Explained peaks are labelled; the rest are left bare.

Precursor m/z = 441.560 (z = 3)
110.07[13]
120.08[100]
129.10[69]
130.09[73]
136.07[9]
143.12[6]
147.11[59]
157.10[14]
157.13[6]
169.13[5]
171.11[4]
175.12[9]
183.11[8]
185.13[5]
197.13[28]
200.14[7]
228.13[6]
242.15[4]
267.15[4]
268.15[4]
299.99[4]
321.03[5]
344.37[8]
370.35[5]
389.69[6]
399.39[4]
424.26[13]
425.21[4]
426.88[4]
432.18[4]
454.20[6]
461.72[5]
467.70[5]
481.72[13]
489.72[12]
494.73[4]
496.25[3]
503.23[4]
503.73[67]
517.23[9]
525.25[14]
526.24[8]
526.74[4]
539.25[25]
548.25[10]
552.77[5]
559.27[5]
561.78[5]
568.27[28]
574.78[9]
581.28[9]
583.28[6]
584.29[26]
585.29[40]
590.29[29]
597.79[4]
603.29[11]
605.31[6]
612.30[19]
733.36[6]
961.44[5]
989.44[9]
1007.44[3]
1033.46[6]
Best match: no confident match
Precursor neutral mass: 1321.658 Da

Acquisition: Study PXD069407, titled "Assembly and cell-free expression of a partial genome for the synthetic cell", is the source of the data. Conditions of this sample: material: cell-free expression reaction (PURE system); time: 16 h at 37 °C; extract: tryptic digest. For digestion, trypsin was used. What were the spectra measured on? Q Exactive.